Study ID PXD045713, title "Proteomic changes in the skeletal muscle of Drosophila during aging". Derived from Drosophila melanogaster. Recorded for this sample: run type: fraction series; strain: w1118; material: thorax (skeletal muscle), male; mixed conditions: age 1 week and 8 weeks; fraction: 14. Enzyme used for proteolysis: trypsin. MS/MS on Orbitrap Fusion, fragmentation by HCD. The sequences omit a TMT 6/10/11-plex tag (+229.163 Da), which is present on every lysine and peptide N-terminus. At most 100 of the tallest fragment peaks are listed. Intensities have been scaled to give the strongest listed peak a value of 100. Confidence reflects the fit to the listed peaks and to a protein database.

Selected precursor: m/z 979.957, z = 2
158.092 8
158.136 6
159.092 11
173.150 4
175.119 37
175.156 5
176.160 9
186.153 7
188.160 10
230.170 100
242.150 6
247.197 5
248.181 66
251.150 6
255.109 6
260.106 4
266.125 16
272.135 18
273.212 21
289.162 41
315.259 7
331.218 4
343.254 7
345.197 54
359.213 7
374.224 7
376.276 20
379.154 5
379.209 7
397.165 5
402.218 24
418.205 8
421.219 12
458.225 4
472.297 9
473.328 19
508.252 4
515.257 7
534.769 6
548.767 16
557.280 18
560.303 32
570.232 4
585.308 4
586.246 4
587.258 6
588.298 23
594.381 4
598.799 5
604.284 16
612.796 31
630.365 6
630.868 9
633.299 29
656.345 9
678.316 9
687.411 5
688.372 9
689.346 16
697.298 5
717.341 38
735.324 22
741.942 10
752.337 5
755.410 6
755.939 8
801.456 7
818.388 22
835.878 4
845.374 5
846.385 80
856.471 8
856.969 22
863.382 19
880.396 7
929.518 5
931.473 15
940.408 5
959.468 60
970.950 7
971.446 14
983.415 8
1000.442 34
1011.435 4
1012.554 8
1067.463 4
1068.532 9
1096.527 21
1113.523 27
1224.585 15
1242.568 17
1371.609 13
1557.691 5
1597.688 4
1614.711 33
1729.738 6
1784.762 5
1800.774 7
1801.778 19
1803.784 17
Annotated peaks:
175.119 y1+ +R
289.162 y2+ +N
418.205 y3+ +E
604.284 y4+ +W
735.324 y5+ +M
863.382 y6+ +Q
1000.442 y7+ +H
1113.523 y8+ +L
1242.568 y9+ +E
1371.609 y10+ +E
1557.691 y11+ +W
1614.711 y12+ +G
345.197 b1+ +D
402.218 b2+ +G
588.298 b3+ +W
717.341 b4+ +E
846.385 b5+ +E
959.468 b6+ +L
1096.527 b7+ +H
548.767 b7++
1224.585 b8+ +Q
612.796 b8++
678.316 b9++ +M
835.878 b11++ +WE
158.092 y1-NH3+
272.135 y2-NH3+
587.258 y4-NH3+
845.374 y6-H2O+
983.415 y7-NH3+
1597.688 y12-NH3+
374.224 a2+
560.303 a3+
689.346 a4+
818.388 a5+
931.473 a6+
1068.532 a7+
970.950 prec-H2O++
971.446 prec-NH3++
251.150 int LH
260.106 int QM
266.125 int HQ
379.209 int LHQ
397.165 int HQM
508.252 int ELHQ
159.092 imm. W
230.170 cleaved tag
Hits:
- DGWEELHQMWENR: 99%
PTMs: only the fixed ones
Chemical formula: C83[13C]4H124N23[15N]O26S
Share of listed intensity explained: 65%
Cleavages seen: 12 of 12
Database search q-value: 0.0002
Source protein: Spectrin beta chain (beta-Spec, Q00963)
Protein positions: 1149-1161
Measured neutral mass: 1957.899 Da
Order not fixed by the main ion series: none